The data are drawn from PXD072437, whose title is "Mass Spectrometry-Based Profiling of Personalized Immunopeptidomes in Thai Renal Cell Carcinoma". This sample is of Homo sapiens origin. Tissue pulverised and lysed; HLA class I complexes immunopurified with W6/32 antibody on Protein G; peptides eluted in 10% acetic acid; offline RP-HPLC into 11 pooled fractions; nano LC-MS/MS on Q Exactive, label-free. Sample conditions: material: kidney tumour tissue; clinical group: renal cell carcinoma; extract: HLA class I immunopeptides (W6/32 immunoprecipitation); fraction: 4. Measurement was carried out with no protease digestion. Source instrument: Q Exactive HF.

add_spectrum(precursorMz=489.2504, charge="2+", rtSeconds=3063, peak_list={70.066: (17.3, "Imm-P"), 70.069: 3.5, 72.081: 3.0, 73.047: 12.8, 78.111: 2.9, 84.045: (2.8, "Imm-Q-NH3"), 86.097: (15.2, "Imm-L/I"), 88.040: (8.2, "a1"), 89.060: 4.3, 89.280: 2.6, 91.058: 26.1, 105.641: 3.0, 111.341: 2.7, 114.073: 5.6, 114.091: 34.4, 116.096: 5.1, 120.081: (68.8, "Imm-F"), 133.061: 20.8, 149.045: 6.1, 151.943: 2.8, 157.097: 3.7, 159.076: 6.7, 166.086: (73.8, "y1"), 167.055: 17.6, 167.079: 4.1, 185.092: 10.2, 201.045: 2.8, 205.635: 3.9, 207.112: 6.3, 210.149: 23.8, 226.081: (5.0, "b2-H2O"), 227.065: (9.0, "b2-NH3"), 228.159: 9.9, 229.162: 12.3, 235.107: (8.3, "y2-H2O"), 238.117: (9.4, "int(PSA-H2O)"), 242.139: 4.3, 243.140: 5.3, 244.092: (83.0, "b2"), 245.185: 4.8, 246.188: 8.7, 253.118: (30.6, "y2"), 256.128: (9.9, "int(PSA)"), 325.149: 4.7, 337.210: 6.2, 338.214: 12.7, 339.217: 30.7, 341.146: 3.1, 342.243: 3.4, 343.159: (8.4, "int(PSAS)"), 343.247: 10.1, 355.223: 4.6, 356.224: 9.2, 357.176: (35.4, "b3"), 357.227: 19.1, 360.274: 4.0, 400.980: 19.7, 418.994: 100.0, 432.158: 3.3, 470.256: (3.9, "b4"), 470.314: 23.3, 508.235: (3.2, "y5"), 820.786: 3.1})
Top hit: DQILPSASF
Conf.: near certain, 98%
Close rivals: n/a
Modifications: none
Elemental formula: C44H68N10O15
From protein: CCR4-NOT transcription complex subunit 6-like (CNOT6L, Q96LI5)
Residues whose order the peaks leave open: D1-Q2, P5-A7